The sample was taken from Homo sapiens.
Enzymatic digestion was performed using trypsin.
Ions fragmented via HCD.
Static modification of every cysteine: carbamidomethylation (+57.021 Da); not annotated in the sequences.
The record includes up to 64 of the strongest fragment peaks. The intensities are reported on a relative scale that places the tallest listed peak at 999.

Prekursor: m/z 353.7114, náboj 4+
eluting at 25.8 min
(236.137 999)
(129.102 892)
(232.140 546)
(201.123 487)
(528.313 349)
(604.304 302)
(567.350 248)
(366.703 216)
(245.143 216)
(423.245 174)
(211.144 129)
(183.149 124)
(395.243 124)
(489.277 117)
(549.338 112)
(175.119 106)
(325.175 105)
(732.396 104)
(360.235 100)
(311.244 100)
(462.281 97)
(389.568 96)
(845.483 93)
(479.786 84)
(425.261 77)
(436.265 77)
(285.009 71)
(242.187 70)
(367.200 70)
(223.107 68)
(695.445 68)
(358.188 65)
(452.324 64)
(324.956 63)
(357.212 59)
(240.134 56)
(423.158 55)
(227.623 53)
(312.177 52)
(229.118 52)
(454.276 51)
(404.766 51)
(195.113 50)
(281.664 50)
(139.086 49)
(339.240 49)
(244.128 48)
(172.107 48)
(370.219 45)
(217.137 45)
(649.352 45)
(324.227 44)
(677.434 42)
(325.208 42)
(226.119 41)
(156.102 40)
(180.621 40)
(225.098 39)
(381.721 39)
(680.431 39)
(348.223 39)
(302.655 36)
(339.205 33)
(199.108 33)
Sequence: DIKPIIKDEKGR - 0.99
Mods: none
Molecular formula: C62H110N18O19
Calculated monoisotopic mass: 1410.8195 Da
Error: -2.1 ppm
Matched intensity: 69%
Bond coverage: 11 of 11
Precursor neutral mass: 1410.816 Da
Stretches of unproven order: none
Interpreted peaks: 175.119 is y1+ | 232.140 is y2+ | 360.235 is y3+ | 180.621 is y3++ | 489.277 is y4+ | 245.143 is y4++ | 604.304 is y5+ | 302.655 is y5++ | 732.396 is y6+ | 366.703 is y6++ | 845.483 is y7+ | 423.245 is y7++ | 479.786 is y8++ | 528.313 is y9++ | 395.243 is y10+++ | 324.956 is y11++++ | 229.118 is b2+ | 357.212 is b3+ | 567.350 is b5+ | 680.431 is b6+ | 404.766 is b7++ | 462.281 is b8++ | 172.107 is y3-NH3++ | 236.137 is y4-H2O++ | 358.188 is y6-NH3++ | 339.205 is b3-H2O+ | 549.338 is b5-H2O+ | 201.123 is a2+ | 183.149 is internal PI-CO | 211.144 is internal PI | 242.187 is internal IK | 244.128 is internal KD | 324.227 is internal PII | 339.240 is internal IKP | 452.324 is internal IKPI | 325.208 is y11++++ 13C